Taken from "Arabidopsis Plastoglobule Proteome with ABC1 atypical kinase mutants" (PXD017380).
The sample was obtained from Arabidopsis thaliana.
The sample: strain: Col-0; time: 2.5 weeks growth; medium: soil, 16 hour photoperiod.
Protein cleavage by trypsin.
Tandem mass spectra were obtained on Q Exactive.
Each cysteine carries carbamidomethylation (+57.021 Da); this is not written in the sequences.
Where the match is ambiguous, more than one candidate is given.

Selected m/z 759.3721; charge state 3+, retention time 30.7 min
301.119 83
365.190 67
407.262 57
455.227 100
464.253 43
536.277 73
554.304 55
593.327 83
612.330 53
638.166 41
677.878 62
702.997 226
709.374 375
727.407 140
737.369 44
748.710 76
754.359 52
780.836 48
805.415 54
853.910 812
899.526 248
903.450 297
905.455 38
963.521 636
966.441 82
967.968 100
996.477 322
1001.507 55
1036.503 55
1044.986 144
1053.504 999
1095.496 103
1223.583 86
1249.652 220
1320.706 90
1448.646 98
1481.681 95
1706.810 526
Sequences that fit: {"AVNGEVPKEEKEEEDGEFIK": "confident, 99%"}
Intensity explained: 56% | Backbone bonds with an ion: 10 of 19 | Measured neutral mass: 2275.094 Da
Explained peaks: 1053.504 = b10 | 853.910 = y14++ | 1706.810 = y14 | 996.477 = y17++ | 903.450 = y15++ | 1044.986 = y18-NH3++ | 1095.496 = y9 | 967.968 = y16++ | 1481.681 = y12 | 1223.583 = y10 | 593.327 = y5 | 966.441 = y8 | 407.262 = y3 | 1036.503 = b10-NH3